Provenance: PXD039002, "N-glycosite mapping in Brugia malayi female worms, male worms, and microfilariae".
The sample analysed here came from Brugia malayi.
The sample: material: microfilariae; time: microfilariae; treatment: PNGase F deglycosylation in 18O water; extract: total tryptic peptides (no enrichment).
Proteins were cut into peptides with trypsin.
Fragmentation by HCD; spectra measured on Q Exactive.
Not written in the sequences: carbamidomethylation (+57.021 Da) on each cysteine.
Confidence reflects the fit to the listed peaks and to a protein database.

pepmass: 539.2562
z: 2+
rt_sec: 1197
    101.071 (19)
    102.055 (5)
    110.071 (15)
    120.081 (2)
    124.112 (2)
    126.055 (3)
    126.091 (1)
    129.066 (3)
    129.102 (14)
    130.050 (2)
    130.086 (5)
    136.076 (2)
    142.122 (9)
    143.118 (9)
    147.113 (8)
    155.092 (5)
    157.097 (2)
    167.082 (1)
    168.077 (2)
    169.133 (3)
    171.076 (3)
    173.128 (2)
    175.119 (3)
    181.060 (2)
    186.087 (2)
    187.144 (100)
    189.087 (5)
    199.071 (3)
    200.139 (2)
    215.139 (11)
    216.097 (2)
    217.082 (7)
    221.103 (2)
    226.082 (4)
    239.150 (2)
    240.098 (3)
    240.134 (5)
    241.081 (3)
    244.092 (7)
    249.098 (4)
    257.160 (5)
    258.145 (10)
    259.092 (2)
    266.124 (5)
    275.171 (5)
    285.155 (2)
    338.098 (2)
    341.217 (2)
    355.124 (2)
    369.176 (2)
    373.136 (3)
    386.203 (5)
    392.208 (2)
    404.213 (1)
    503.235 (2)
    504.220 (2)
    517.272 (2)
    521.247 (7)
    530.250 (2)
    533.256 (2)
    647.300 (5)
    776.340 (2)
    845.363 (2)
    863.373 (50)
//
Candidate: TISENEEQK
Match probability: 0.99
Chemical formula: C43H72N12O20
Calculated monoisotopic mass: 1076.4986 Da
Precursor mass error: -0.7 ppm
Share of listed intensity explained: 71%
Cleavages seen: 7 of 8
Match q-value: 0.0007
Organism: Brugia malayi
Neutral mass: 1076.498 Da
Interpreted peaks: y1 at 147.113, y2 at 275.171, y3 at 404.213, y4 at 533.256, y5 at 647.300, y6 at 776.340, y7 at 863.373, b2 at 215.139, y1-H2O at 129.102, y1-NH3 at 130.086, y2-H2O at 257.160, y2-NH3 at 258.145, y3-H2O at 386.203, y7-H2O at 845.363, a2 at 187.144, parent-H2O++ at 530.250, internal-SE-CO at 189.087, internal-SE-H2O at 199.071, internal-EN-CO at 216.097, internal-SE at 217.082, internal-EN-H2O at 226.082, internal-EE-H2O at 241.081, internal-EN at 244.092, internal-EE at 259.092, internal-ENE-H2O at 355.124, internal-ENE at 373.136, Q immonium at 101.071, E immonium at 102.055